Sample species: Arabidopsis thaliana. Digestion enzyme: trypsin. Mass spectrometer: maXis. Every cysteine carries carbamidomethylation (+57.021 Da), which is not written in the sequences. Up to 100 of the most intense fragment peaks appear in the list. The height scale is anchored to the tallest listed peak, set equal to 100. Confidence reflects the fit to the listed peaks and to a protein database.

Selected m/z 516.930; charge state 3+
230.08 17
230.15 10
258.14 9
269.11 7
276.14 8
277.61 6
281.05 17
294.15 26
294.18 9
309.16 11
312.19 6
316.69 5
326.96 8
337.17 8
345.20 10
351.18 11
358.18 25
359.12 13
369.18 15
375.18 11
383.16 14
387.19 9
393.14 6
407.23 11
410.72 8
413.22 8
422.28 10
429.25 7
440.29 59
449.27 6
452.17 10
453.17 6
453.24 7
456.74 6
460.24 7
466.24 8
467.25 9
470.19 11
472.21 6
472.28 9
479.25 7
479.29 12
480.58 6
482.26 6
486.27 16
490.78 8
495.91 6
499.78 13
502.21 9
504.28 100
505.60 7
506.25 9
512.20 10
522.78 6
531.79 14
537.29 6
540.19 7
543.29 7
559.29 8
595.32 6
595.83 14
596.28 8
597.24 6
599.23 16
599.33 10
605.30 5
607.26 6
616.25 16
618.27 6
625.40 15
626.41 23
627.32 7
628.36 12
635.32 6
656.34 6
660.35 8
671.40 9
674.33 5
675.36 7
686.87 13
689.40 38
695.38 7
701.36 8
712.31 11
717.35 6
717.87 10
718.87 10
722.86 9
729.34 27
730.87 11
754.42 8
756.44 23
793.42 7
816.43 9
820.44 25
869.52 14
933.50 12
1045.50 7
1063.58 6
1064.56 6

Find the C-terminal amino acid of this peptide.
Lysine (K).

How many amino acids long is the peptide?
13 residues.

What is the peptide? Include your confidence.
NDEKELMGKPLM[+15.9949]K (99%)

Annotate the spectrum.
b2 = 230.08; y2-CH4SO = 230.15; y2-H2O = 276.14; y2 = 294.15; y5^2 = 316.69; y6^2 = 345.20; internal-PLM[+15.9949] = 358.18; b3 = 359.12; internal-EKE-H2O = 369.18; internal-EKE = 387.19; y3 = 407.23; y7^2 = 410.72; y4-CH4SO = 440.29; b4-NH3 = 470.19; y4-H2O = 486.27; internal-DEKE = 502.21; y4 = 504.28; y9-H2O^2 = 522.78; y9^2 = 531.79; y10^2 = 595.83; b5-NH3 = 599.23; b5 = 616.25; y6-CH4SO = 625.40; y11-CH4SO^2 = 628.36; y11^2 = 660.35; y6 = 689.40; b6-NH3 = 712.31; y12^2 = 717.87; b6 = 729.34; y7-CH4SO = 756.44; y7 = 820.44; y8-CH4SO = 869.52; b9 = 1045.50

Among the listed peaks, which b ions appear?
b2, b3, b5, b6 and b9.

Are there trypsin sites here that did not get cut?
1 missed: after K4.

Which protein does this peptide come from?
Elongation factor 2 (LOS1, Q9ASR1), residues 307 to 319.